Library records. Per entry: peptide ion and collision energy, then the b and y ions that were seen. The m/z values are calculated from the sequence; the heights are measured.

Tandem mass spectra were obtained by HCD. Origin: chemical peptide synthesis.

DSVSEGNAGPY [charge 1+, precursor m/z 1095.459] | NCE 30
203.066   40 b2
279.134   999 y2
302.135   70 b3
336.155   330 y3
389.167   70 b4
407.193   100 y4
518.209   40 b5
521.235   30 y5
575.231   50 b6
578.257   70 y6
689.274   70 b7
760.311   320 b8
794.332   30 y8
817.332   40 b9

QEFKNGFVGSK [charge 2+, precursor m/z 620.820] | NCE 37
147.113   509 y1
234.145   450 y2
258.108   280 b2
291.166   999 y3
390.235   460 y4
405.177   90 b3
418.735   80 y8^2
492.269   60 y9^2
533.272   30 b4
537.303   110 y5
556.790   20 y10^2
594.325   430 y6
708.367   709 y7
836.462   280 y8
851.405   20 b7
983.531   300 y9
1094.526   40 b10
1112.573   30 y10

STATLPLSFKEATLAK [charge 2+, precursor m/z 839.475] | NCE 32
147.113   60 y1
189.087   130 b2
218.150   80 y2
260.124   80 b3
331.234   30 y3
361.172   360 b4
432.282   40 y4
474.256   60 b5
497.782   30 y9^2
503.319   50 y5
554.324   30 y10^2
571.309   10 b6
602.850   470 y11^2
632.361   80 y6
659.392   100 y12^2
709.916   40 y13^2
745.435   50 y14^2
760.456   60 y7
907.525   70 y8
994.557   150 y9
1107.641   50 y10
1204.694   999 y11
1317.778   70 y12
1418.825   30 y13
1489.862   20 y14

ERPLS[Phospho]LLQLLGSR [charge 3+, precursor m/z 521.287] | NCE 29
175.119   60 y1
216.632   60 y4^2
262.151   50 y2
273.174   50 y5^2
286.151   60 b2
319.172   879 y3
337.203   40 y6^2
432.257   949 y4
445.231   40 b7^2
509.260   50 b8^2
545.341   999 y5
565.802   50 b9^2
673.399   699 y6
776.370   90 b6
889.454   130 b7
1017.513   130 b8

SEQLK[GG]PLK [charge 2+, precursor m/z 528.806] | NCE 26
147.113   340 y1
217.082   500 b2
260.197   100 y2
345.140   440 b3
357.250   999 y3
420.769   220 y6^2
458.225   180 b4
485.290   60 y7^2
599.388   589 y4
700.362   300 b5
712.472   549 y5
840.530   609 y6
910.499   110 b7

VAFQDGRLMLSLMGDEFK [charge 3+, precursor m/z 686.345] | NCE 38
147.113   899 y1
171.113   669 b2
294.181   999 y2
387.698   40 b7^2
423.224   230 y3
538.251   60 y4
595.272   759 y5
726.313   639 y6
748.884   270 y13^2
774.389   80 b7
806.397   340 y14^2
839.397   170 y7
870.426   180 y15^2
887.473   180 b8
926.429   290 y8
943.961   190 y16^2
979.479   160 y17^2
1018.514   190 b9
1039.513   70 y9
1218.630   50 b11

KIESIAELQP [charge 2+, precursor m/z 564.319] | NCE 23
116.071   999 y1
242.186   10 b2
244.129   80 y2
321.695   10 b6^2
357.213   20 y3
386.216   100 b7^2
442.758   300 b8^2
458.261   20 b4
506.787   130 b9^2
557.293   20 y5
571.345   130 b5
642.382   100 b6
771.425   579 b7
884.509   330 b8
1012.567   929 b9

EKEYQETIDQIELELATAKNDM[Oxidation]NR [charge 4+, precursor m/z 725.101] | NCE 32
175.119   50 y1
258.145   60 b2
289.162   20 y2
387.187   70 b3
404.180   10 b6^2
432.703   50 y7^2
436.197   120 y3
454.703   50 b7^2
483.227   130 y8^2
511.245   10 b8^2
518.746   180 y9^2
550.251   40 b4
551.224   60 y4
568.759   50 b9^2
575.288   240 y10^2
632.788   30 b10^2
639.809   330 y11^2
665.267   180 y5
678.309   90 b5
689.330   30 b11^2
696.351   539 y12^2
760.872   999 y13^2
783.385   10 y20^3
793.362   170 y6
807.352   90 b6
810.394   30 b13^2
817.414   420 y14^2
864.399   170 y7
881.444   130 y15^2
908.400   180 b7
931.457   50 b15^2
938.957   330 y16^2
965.447   230 y8
995.499   80 y17^2
1021.484   90 b8
1036.484   210 y9
1046.023   10 y18^2
1136.511   110 b9
1149.568   90 y10
1264.569   110 b10
1278.611   60 y11
1391.695   30 y12
1506.696   10 b12
1520.737   20 y13